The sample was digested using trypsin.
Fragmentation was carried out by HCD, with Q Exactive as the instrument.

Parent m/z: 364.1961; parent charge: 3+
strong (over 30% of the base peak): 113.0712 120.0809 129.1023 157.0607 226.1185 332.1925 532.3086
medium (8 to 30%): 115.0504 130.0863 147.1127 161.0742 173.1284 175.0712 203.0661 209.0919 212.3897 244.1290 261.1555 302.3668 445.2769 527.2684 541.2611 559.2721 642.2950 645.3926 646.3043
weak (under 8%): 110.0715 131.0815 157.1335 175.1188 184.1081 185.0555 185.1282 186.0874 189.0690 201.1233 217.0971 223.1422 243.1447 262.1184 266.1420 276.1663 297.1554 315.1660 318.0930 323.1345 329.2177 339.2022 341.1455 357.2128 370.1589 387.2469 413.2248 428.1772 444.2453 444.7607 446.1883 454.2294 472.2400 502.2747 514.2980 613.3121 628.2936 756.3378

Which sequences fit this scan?
SDDKLSIANK (almost certain, 99%)

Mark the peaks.
129.1023 y1-H2O
332.1925 y3
532.3086 y5
261.1555 y2
147.1127 y1
645.3926 y6
244.1290 y2-NH3
175.0712 a2
203.0661 b2
130.0863 y1-NH3
445.2769 y4
646.3043 b6
541.2611 b5-H2O
173.1284 int(LS-CO)
559.2721 b5
444.7607 y8++
502.2747 y9++
628.2936 b6-H2O
444.2453 int(DKLS)
131.0815 y2++
201.1233 int(LS)
315.1660 y3-NH3
329.2177 int(KLS)
387.2469 y7++
472.2400 int(DDKL)
357.2128 int(DKL)
186.0874 int(AN)
428.1772 b4-H2O
185.0555 b2-H2O
446.1883 b4
514.2980 y5-H2O
243.1447 y2-H2O
223.1422 y4++
185.1282 int(IA)
157.1335 int(IA-CO)
318.0930 b3

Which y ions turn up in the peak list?
y1, y2, y3, y4, y5, y6, y7, y8 and y9.

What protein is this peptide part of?
Periplasmic chaperone PpiD (JBJ86_07665, A0AAN5PJ34), residues 311 to 320 (other genes whose proteins hold it: 4).

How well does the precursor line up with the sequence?
The theoretical m/z is 364.1961, which gives an error of -0.1 ppm.